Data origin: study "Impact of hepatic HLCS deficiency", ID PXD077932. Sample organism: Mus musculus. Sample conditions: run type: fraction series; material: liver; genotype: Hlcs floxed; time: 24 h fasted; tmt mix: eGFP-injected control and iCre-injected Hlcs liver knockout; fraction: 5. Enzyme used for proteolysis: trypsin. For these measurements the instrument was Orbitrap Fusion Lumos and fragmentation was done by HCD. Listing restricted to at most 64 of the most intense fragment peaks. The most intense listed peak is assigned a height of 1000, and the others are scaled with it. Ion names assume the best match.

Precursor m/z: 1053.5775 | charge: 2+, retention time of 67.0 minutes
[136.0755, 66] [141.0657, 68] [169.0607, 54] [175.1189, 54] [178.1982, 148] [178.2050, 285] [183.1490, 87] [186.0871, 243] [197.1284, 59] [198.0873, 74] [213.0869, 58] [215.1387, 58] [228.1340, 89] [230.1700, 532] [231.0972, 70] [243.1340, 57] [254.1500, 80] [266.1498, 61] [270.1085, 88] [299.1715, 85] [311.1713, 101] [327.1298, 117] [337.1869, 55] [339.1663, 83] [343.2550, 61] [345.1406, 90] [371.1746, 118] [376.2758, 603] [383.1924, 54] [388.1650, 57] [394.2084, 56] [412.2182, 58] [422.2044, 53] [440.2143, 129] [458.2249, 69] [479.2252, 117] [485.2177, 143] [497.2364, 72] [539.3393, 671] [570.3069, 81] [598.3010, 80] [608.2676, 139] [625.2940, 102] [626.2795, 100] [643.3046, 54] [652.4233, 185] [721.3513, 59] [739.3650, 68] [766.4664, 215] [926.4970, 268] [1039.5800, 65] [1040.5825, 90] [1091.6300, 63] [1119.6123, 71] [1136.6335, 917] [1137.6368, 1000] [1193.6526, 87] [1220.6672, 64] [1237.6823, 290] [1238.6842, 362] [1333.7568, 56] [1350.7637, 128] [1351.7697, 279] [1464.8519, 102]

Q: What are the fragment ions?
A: 376.28 [y1] | 539.34 [y2] | 652.42 [y3] | 766.47 [y4] | 926.50 [y5] | 1039.58 [y6] | 1136.63 [y7] | 1237.68 [y8] | 1350.76 [y9] | 186.09 [b2] | 299.17 [b3] | 643.30 [b7] | 1119.61 [y7-NH3] | 169.06 [b2-NH3] | 339.17 [b4-NH3] | 497.24 [b6-NH3] | 625.29 [b7-H2O] | 626.28 [b7-NH3] | 739.37 [b8-NH3] | 197.13 [int(LT-H2O)] | 213.09 [int(TE-H2O)] | 215.14 [int(LT)] | 228.13 [int(NL)] | 231.10 [int(TE)] | 243.13 [int(EI)] | 345.14 [int(GGTE)] | 371.17 [int(PLC[Carbamidomethyl])] | 388.17 [int(LC[Carbamidomethyl]N)] | 485.22 [int(PLC[Carbamidomethyl]N)] | 598.30 [int(PLC[Carbamidomethyl]NI)] | 136.08 [imm. Y] | 230.17 [cleaved tag] | 1137.64 [y7 13C] | 1238.68 [y8 13C]

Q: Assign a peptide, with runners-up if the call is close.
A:
- ANLGGTEILTPLC[Carbamidomethyl]NIYK[TMT6plex] (confidence 99%)

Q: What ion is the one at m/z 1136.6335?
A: m/z 1136.6335: y7, the last 7 residues (PLCNIYK), charge 1+.

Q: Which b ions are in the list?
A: b2, b3 and b7.